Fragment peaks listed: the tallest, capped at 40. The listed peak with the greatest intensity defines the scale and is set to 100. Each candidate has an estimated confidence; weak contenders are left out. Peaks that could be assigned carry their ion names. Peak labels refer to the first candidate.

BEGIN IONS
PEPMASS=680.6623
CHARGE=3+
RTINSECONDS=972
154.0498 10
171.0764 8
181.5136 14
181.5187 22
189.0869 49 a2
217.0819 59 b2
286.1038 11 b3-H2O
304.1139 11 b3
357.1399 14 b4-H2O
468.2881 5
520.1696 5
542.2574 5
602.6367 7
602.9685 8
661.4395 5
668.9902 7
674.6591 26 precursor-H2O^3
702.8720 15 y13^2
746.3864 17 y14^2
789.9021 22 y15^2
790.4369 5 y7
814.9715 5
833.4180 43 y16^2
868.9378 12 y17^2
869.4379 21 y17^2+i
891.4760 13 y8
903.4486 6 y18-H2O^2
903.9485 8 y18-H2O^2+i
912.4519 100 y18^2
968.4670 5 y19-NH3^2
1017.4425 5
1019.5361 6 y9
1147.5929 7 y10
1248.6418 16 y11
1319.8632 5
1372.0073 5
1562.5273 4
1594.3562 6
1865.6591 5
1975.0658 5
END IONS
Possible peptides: {"SESASSSGVTQQTGEESLKK": "secure, 99%"}
Mods: none
Molecular formula: C81H138N24O37
Calculated mass: 2038.9655 Da
Error: -0.2 ppm
Bonds covered: 11 of 19
Observed mass: 2038.965 Da
Stretches of unproven order: S1-E2, G8-V9, G14-K20

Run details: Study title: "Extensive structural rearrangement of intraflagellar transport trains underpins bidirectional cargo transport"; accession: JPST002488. The sample was prepared from Chlamydomonas reinhardtii. The sample: strain: CC-4422 (dhc1b-3, mt+); genotype: dhc1b-3 temperature-sensitive dynein-2 heavy chain mutant; material: cilia; treatment: 34 °C for 10 hours, in situ DSSO cross-linking; medium: Tris-acetate-phosphate (TAP); extract: DSSO cross-linked peptides, size exclusion chromatography fraction; fraction: SEC C4. Cleavage enzyme: trypsin. Data acquired on Orbitrap Eclipse.